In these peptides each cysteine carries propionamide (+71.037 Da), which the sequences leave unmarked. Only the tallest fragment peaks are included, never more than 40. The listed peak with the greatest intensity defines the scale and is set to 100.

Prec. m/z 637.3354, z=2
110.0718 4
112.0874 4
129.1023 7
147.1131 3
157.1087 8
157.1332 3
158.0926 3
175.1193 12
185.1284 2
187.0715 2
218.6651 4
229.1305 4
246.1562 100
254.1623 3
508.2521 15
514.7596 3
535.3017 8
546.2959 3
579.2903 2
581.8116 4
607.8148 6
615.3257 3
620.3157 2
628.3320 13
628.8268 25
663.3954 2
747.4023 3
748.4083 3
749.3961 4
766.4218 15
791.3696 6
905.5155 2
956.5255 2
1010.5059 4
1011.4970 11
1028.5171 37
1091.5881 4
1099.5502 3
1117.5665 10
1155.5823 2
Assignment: RPTKPADFDAR
Conf.: 99%
PTMs: none
Calculated monoisotopic mass: 1272.6575 Da
Mass error: -1.0 ppm
Explained intensity: 81%
Bonds covered: 6 of 10
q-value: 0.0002
Measured neutral mass: 1272.656 Da
Ion assignments:
175.1193,y1
246.1562,y2
508.2521,y4
791.3696,y7
1117.5665,y10
254.1623,b2
766.4218,b7
1028.5171,b9
514.7596,b9^2
1099.5502,b10
157.1087,y1-18
158.0926,y1-17
229.1305,y2-17
748.4083,b7-18
749.3961,b7-17
1010.5059,b9-18
1011.4970,b9-17
628.3320,p-18^2
628.8268,p-17^2
187.0715,int AD
112.0874,immonium R-17

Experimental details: Protease used: trypsin. Acquisition was done on Q Exactive.